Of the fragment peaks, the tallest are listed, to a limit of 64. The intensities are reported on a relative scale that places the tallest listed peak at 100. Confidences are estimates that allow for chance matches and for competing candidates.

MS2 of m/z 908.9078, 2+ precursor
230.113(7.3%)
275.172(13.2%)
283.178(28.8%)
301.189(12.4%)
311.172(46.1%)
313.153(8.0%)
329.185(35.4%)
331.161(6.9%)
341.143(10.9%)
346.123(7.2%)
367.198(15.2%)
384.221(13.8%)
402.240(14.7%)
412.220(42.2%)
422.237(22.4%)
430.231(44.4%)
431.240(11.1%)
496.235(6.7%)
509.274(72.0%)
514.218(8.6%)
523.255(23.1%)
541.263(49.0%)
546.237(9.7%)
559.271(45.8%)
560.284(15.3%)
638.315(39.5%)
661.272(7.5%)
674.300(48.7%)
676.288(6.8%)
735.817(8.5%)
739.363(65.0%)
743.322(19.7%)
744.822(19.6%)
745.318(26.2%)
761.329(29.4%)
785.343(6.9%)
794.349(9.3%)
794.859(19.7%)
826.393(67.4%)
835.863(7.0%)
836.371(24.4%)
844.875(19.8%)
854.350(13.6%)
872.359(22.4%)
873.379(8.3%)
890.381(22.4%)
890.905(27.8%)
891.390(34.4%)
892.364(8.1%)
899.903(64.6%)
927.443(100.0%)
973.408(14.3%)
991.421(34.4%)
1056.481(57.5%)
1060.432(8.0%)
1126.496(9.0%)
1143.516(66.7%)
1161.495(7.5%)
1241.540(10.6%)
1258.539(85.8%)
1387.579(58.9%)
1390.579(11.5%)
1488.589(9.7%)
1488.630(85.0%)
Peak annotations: y2 = 275.172; y3 = 422.237; y4 = 509.274; y5 = 638.315; y6 = 739.363; y7 = 826.393; y8 = 927.443; y9 = 1056.481; y10 = 1143.516; y11 = 1258.539; y12 = 1387.579; y13 = 1488.630; y13++ = 744.822; y14++ = 794.349; y15++ = 844.875; b3 = 230.113; b4 = 329.185; b5 = 430.231; b6 = 559.271; b7 = 674.300; b8 = 761.329; b9 = 890.381; b10 = 991.421; y10-NH3 = 1126.496; y13-H2O++ = 735.817; y14-H2O++ = 785.343; y15-H2O++ = 835.863; y15-NH3++ = 836.371; b4-H2O = 311.172; b5-H2O = 412.220; b6-H2O = 541.263; b8-H2O = 743.322; b9-H2O = 872.359; b10-H2O = 973.408; b11-H2O = 1060.432; b12-H2O = 1161.495; a4 = 301.189; p-H2O++ = 899.903; internal-TED = 346.123; y13++ isotope = 745.318
Proposed peptides:
1. GATVTEDSETSTESFQK: secure
Mods: none; Molecular formula: C74H117N19O34; Calculated mass: 1815.8010 Da; Matched intensity: 81%; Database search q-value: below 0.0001; Protein match: Ankyrin-2 (ANK2, Q01484); Position in protein: 2293-2309

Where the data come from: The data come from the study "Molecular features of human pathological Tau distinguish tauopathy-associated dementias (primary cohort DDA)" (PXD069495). Material from Homo sapiens was analysed. Experimental condition: material: cerebral cortex; clinical group: Alzheimer disease; extract: sarkosyl-insoluble fraction. The peptides result from digestion with trypsin. Recorded on timsTOF Pro.